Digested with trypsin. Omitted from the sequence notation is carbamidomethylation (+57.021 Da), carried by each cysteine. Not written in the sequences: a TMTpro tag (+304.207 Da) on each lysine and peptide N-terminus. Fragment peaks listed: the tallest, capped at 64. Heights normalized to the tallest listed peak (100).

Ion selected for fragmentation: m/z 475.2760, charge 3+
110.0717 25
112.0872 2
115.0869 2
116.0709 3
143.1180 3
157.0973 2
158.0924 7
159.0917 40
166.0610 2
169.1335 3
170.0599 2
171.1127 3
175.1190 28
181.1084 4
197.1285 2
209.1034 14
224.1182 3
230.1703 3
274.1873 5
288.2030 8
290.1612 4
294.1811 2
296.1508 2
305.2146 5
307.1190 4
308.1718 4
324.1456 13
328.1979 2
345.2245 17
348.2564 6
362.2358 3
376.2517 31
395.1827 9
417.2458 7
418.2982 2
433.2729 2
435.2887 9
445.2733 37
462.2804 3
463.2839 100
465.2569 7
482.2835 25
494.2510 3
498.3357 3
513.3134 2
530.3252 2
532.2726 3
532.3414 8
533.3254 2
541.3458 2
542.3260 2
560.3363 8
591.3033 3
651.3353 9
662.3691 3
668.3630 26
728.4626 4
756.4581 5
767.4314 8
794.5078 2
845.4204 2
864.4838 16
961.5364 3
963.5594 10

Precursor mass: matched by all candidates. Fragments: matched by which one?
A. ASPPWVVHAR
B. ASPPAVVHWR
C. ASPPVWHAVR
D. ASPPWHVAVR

Select C (ASPPVWHAVR).

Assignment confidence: 99%
Fragment annotation:
- 110.0717: H immonium
- 112.0872: R-NH3 immonium
- 143.1180: int(AV-CO)
- 158.0924: y1-NH3
- 159.0917: W immonium
- 169.1335: int(PV-CO)
- 171.1127: int(AV)
- 175.1190: y1
- 181.1084: int(HA-CO)
- 197.1285: int(PV)
- 209.1034: int(HA)
- 274.1873: y2
- 294.1811: int(PPV)
- 296.1508: int(WH-CO)
- 305.2146: tag ion
- 308.1718: int(HAV)
- 324.1456: int(WH)
- 328.1979: y3-NH3
- 345.2245: y3
- 348.2564: a1
- 376.2517: b1
- 395.1827: int(WHA)
- 435.2887: a2
- 445.2733: b2-H2O
- 463.2839: b2
- 465.2569: y4-NH3
- 482.2835: y4
- 494.2510: int(VWHA)
- 532.3414: a3
- 542.3260: b3-H2O
- 560.3363: b3
- 591.3033: int(PVWHA)
- 651.3353: y5-NH3
- 668.3630: y5
- 728.4626: a5
- 756.4581: b5
- 767.4314: y6
- 864.4838: y7
- 961.5364: y8